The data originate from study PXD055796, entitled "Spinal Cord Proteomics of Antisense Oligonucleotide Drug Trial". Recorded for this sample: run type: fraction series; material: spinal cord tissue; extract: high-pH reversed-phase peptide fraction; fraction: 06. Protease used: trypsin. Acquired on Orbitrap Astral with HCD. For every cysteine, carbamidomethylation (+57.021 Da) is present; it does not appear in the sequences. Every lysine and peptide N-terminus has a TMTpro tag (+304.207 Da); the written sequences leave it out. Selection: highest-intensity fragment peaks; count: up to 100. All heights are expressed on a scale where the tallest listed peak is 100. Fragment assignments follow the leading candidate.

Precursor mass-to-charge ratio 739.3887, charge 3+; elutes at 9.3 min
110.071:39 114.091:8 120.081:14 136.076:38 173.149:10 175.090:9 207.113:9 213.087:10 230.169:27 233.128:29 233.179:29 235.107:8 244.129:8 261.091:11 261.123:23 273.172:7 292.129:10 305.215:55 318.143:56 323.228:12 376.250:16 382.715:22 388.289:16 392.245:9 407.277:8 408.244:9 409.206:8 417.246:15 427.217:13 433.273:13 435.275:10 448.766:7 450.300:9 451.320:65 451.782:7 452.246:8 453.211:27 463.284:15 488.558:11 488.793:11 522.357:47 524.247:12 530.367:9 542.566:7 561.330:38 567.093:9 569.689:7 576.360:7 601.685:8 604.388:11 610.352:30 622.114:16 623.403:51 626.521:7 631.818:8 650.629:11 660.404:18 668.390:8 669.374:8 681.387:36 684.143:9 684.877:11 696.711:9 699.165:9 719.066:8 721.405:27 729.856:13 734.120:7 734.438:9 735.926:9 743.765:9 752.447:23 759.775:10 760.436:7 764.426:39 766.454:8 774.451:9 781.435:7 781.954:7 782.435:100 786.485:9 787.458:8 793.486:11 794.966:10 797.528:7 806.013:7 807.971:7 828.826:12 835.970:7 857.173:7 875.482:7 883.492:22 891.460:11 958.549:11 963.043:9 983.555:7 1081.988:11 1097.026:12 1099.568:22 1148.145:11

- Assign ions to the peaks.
  y1 (451.32); y2 (522.36); y3 (623.40); y4 (752.45); y5 (883.49); b1 (376.25); b2 (463.28); b3 (610.35); b4 (681.39); b5 (782.44); b8 (1099.57); y4-H2O (734.44); b5-H2O (764.43); internal-GYA (292.13); internal-PYG (318.14); Imm-F (120.08); Imm-Y (136.08); whole tag (305.22)

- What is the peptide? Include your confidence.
  ASFATPYGYAMETAK - 99%

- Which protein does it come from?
  Probable bifunctional dTTP/UTP pyrophosphatase/methyltransferase protein (ASMTL, O95671), residues 49 to 63.

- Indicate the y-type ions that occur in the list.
  y1, y2, y3, y4 and y5.

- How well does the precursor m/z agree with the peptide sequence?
  Theoretical m/z = 739.3900, thus error = -1.7 ppm.

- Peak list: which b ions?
  b1, b2, b3, b4, b5 and b8.